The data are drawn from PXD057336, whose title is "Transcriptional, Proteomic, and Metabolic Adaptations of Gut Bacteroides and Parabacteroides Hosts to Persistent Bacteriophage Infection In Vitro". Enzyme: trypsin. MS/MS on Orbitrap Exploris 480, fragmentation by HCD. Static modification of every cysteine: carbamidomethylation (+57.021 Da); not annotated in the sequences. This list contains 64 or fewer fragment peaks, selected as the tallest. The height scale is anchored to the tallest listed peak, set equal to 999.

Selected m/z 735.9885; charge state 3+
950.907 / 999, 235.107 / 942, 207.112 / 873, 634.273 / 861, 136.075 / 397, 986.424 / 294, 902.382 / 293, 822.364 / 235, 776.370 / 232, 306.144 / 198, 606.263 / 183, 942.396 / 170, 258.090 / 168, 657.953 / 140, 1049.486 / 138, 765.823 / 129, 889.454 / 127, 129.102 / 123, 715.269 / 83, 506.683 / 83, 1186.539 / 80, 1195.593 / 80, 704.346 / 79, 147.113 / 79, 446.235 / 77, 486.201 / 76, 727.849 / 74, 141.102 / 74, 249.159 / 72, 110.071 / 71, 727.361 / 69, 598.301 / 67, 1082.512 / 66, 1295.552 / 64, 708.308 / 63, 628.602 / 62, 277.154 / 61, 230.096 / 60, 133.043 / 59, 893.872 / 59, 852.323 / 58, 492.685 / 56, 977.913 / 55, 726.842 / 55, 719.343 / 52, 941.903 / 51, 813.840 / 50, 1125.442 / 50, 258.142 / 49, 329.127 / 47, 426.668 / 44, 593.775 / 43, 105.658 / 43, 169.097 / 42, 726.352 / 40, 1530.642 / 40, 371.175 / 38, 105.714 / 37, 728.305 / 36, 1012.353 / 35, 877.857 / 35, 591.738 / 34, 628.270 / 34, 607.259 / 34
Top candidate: AYAPCIDNDHCLGICGNQK
Probability correct: 0.99
Lower-ranked matches: none found
Modifications: only the fixed ones; Theoretical neutral mass: 2204.9401 Da; Cleavages seen: 14 of 18; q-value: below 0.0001; Observed mass: 2204.944 Da
Fragment assignments:
950.907	y16^2
235.107	b2
207.112	a2
634.273	y16^3
136.075	imm(Y)
986.424	y17^2
902.382	y15^2
822.364	y14^2
776.370	y7
306.144	b3
606.263	y5
942.396	y16-NH3^2
258.090	internal-PC
657.953	y17^3
1049.486	y9
765.823	y13^2
889.454	y8
129.102	y1-H2O
715.269	internal-PCIDND
1186.539	y10
147.113	y1
446.235	y4
486.201	internal-PCID
141.102	internal-AP-CO
110.071	imm(H)
708.308	y12^2
230.096	internal-PC-CO
133.043	imm(C(cam))
893.872	y15-NH3^2
977.913	y17-NH3^2
719.343	y6
941.903	y16-H2O^2
258.142	y2-NH3
329.127	internal-APC
593.775	y10^2
169.097	internal-AP
1530.642	y13
371.175	internal-PCI